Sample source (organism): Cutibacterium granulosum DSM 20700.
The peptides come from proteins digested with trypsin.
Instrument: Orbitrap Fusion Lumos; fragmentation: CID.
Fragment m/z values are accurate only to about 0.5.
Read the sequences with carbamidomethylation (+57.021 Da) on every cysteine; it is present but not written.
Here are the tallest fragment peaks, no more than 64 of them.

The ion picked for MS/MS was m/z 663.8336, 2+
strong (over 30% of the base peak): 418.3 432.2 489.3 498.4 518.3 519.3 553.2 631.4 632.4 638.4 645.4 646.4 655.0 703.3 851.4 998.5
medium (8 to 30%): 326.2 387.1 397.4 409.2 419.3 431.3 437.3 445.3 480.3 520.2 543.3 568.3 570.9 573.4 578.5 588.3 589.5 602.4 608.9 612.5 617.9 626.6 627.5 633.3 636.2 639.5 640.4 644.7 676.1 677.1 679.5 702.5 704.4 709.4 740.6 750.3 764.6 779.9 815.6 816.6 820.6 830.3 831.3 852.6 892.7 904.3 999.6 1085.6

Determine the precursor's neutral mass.
1325.653 Da; that is (m/z − 1.00728) times 2.

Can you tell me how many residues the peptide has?
12 residues.

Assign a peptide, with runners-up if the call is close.
#1 LGASFTNFAGWR 99%

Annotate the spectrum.
655.0 (prec-H2O++), 851.4 (y7), 998.5 (y8), 418.3 (y3), 489.3 (y4), 750.3 (y6), 636.2 (y5), 1085.6 (y9), 852.6 (y7 13C), 999.6 (y8 13C), 419.3 (y3 13C), 543.3 (y9++)

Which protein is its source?
Aminomethyltransferase (gcvT, U1FAV6), residues 18 to 29.

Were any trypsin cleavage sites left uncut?
Missed sites: 0.